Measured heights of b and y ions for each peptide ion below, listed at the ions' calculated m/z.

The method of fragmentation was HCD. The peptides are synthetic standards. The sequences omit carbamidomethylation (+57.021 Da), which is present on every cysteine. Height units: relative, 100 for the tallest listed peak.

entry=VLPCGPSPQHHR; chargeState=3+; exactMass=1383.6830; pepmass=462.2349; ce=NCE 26
175.119	7 y1
213.160	15 b2
312.178	6 y2
337.678	5 y5^2
429.720	5 y7^2
449.237	9 y3
458.231	18 y8^2
538.246	26 y9^2
586.773	100 y10^2
643.315	1 y11^2
674.348	6 y5
761.380	1 y6
858.433	5 y7
915.454	13 y8
1075.485	1 y9
END

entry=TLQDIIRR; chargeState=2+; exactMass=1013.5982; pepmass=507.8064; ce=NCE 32
175.119	100 y1
215.139	34 b2
279.198	65 y4^2
331.220	4 y2
336.711	7 y5^2
343.198	6 b3
400.741	42 y6^2
444.304	8 y3
457.283	27 y7^2
458.225	15 b4
557.388	23 y4
672.415	19 y5
800.474	36 y6
840.494	23 b7
END

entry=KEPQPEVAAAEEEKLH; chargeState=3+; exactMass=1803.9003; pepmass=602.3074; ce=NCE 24
156.077	45 y1
258.145	13 b2
269.161	7 y2
355.179	8 b6^2
392.695	6 y6^2
397.256	7 y3
404.714	16 b7^2
428.214	14 y7^2
440.232	22 b8^2
463.733	16 y8^2
475.751	22 b9^2
483.256	16 b4
499.251	13 y9^2
511.269	13 b10^2
526.298	9 y4
548.785	6 y10^2
575.791	3 b11^2
655.341	19 y5
661.833	43 y12^2
704.833	3 b13^2
709.352	17 b6
725.862	3 y13^2
768.881	3 b14^2
774.389	100 y14^2
784.384	26 y6
808.420	16 b7
825.423	27 b15^2
838.910	15 y15^2
855.421	25 y7
879.457	19 b8
926.458	19 y8
950.494	13 b9
997.495	13 y9
1021.531	6 b10
1096.563	3 y10
1322.659	11 y12
END

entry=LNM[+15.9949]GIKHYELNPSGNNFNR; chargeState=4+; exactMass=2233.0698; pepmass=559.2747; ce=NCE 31
175.119	9 y1
228.134	12 b2
289.162	16 y2
375.170	3 b3
432.191	2 b4
436.230	29 y3
443.892	6 b11^3
453.215	7 y8^2
521.243	2 y13^3
524.261	2 b14^3
545.275	2 b5
550.273	36 y4
551.771	22 b9^2
562.275	3 b15^3
600.290	9 b16^3
608.313	21 b10^2
664.316	21 y5
665.335	100 b11^2
721.338	66 y6
757.377	5 b13^2
785.888	3 b14^2
808.370	11 y7
842.909	5 b15^2
905.422	3 y8
1102.535	3 b9
1329.662	2 b11
END

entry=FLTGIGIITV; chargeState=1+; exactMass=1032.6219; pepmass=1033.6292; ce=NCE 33
219.134	22 y2
261.160	51 b2
332.218	9 y3
362.207	25 b3
419.229	69 b4
532.313	33 b5
589.334	100 b6
702.419	33 b7
773.477	2 y8
815.503	4 b8
END

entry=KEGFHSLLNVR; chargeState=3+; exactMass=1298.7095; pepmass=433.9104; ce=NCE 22
175.119	9 y1
251.161	4 y4^2
258.145	2 b2
274.187	3 y2
300.150	48 b5^2
307.703	3 y5^2
343.666	43 b6^2
351.219	10 y6^2
388.230	39 y3
400.208	28 b7^2
419.748	13 y7^2
456.751	12 b8^2
462.235	8 b4
493.283	3 y8^2
501.314	94 y4
513.772	7 b9^2
521.793	42 y9^2
563.306	3 b10^2
586.315	100 y10^2
599.294	18 b5
614.398	44 y5
686.326	6 b6
701.430	49 y6
799.410	3 b7
END